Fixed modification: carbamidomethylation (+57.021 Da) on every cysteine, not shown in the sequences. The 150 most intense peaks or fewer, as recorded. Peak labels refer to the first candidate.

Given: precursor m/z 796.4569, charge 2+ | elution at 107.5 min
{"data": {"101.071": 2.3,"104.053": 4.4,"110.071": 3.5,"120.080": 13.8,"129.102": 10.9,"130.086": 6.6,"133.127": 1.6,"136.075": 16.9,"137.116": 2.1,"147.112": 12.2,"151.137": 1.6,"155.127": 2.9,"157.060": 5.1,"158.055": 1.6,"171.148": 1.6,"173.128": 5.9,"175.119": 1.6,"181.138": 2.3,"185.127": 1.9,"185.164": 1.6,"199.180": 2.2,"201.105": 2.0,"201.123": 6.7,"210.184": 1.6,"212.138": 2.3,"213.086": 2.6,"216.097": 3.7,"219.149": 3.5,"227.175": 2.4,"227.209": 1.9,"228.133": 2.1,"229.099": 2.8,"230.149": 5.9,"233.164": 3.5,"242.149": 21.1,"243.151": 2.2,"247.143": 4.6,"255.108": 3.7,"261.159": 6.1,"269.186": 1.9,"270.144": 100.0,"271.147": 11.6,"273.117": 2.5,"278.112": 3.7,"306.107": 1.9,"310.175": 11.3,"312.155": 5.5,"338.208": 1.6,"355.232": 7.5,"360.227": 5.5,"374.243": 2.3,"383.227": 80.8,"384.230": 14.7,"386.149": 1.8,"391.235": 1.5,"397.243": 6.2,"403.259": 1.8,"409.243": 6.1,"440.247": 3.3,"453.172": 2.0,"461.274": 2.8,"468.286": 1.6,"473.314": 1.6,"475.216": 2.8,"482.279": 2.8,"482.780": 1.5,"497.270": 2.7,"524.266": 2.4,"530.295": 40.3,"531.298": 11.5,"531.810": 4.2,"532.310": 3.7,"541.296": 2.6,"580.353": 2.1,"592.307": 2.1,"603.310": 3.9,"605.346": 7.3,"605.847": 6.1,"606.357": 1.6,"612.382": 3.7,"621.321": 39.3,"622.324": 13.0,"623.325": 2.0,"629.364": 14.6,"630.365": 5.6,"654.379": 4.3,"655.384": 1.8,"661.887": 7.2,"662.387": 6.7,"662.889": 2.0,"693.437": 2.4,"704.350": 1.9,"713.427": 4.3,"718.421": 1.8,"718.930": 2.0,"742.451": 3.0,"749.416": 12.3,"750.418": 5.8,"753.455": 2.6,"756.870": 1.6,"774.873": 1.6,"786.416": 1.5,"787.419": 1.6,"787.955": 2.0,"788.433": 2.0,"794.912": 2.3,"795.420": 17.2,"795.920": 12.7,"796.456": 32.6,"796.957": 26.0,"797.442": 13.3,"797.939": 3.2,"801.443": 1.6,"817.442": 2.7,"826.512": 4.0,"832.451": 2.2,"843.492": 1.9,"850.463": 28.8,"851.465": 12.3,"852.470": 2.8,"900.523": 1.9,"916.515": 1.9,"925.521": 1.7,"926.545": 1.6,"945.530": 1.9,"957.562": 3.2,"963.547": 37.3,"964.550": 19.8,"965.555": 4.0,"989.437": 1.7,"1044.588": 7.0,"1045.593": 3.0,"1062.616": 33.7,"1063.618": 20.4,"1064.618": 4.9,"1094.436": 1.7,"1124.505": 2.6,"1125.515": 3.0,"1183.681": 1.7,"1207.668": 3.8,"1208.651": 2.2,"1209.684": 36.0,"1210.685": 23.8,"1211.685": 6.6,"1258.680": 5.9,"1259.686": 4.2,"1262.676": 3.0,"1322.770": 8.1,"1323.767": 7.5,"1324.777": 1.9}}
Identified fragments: 120.08 [Imm-F]; 129.10 [y1-H2O]; 130.09 [y1-NH3]; 136.08 [Imm-Y]; 147.11 [y1]; 157.06 [b1]; 199.18 [internal IL-CO]; 212.14 [internal TK-H2O]; 213.09 [internal PD]; 219.15 [internal FV-CO]; 227.18 [internal IL]; 230.15 [internal TK]; 233.16 [internal LF-CO]; 242.15 [a2]; 243.15 [a2 isotope]; 247.14 [internal FV]; 261.16 [internal LF]; 270.14 [b2]; 271.15 [b2 isotope]; 310.18 [y2]; 312.16 [internal PDV]; 355.23 [a3]; 360.23 [internal LFV]; 374.24 [internal ILF]; 383.23 [b3]; 384.23 [b3 isotope]; 391.24 [y3-H2O]; 409.24 [y3]; 440.25 [internal KPDV]; 461.27 [internal FVIT]; 475.22 [internal PDVY]; 482.28 [y8++]; 482.78 [y8++ isotope]; 524.27 [y4]; 530.30 [b4]; 531.30 [b4 isotope]; 531.81 [y9++]; 532.31 [y9++ isotope]; 603.31 [y5-H2O]; 605.35 [y10++]; 605.85 [y10++ isotope]; 621.32 [y5]; 622.32 [y5 isotope]; 623.33 [y5 2nd isotope]; 629.36 [b5]; 630.37 [b5 isotope]; 661.89 [y11++]; 662.39 [y11++ isotope]; 662.89 [y11++ 2nd isotope]; 742.45 [b6]; 749.42 [y6]; 750.42 [y6 isotope]; 796.46 [prec++]; 796.96 [prec++ isotope]; 832.45 [y7-H2O]; 843.49 [b7]; 850.46 [y7]; 851.47 [y7 isotope]; 852.47 [y7 2nd isotope]; 945.53 [y8-H2O]; 963.55 [y8]; 964.55 [y8 isotope]; 965.56 [y8 2nd isotope]; 1062.62 [y9]; 1063.62 [y9 isotope]; 1064.62 [y9 2nd isotope]; 1209.68 [y10]; 1210.69 [y10 isotope]; 1211.69 [y10 2nd isotope]; 1322.77 [y11]; 1323.77 [y11 isotope]; 1324.78 [y11 2nd isotope]
Suggested sequence: (+42.01)-NILFVITKPDVYK
Confidence in the match: confident
Chemical formula: C77H122N16O20 | Measured neutral mass: 1590.899 Da | Stretches of unproven order: none

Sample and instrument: The sample derives from Homo sapiens. Digestion: trypsin. Ion dissociation was performed by HCD.